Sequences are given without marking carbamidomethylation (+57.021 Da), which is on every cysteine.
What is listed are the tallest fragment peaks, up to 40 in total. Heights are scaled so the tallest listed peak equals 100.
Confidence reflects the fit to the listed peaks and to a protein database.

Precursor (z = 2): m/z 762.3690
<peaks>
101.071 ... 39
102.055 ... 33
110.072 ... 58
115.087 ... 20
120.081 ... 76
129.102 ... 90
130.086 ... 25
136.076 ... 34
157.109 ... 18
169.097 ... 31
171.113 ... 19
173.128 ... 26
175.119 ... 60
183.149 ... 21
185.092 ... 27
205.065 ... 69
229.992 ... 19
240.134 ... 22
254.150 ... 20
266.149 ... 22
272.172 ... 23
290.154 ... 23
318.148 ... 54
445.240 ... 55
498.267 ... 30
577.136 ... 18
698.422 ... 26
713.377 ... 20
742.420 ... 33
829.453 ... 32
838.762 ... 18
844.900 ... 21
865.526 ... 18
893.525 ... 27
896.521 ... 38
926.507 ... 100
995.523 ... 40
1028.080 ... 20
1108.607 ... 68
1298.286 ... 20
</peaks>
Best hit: M[Oxidation]GLLS[Phospho]PSGIGGVSPR (prob. 0.99)
PTMs: oxidation on M1 and phosphorylation on S5; Theoretical neutral mass: 1522.7215 Da; Precursor error: +1.3 ppm; Bonds covered: 7 of 14; Protein: Protein Smaug homolog 2 (SAMD4B, Q5PRF9); Residues: 588-602; Precursor neutral mass: 1522.723 Da; Residues whose order the peaks leave open: M1-G2, L4-S5, G8-S13
Assigned peaks:
157.109 → y1-H2O
175.119 → y1
205.065 → b2
254.150 → b3-CH4SO
272.172 → y2
290.154 → a3
318.148 → b3
498.267 → y5-NH3
713.377 → precursor-H3PO4²⁺
742.420 → y8
829.453 → y9
926.507 → y10
995.523 → y11-H3PO4
1108.607 → y12-H3PO4

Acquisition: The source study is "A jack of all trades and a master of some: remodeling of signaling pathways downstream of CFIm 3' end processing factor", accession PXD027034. The specimen is from Homo sapiens. Conditions of this sample: material: cultured cells (cell line). Note that the instrument was Q Exactive HF.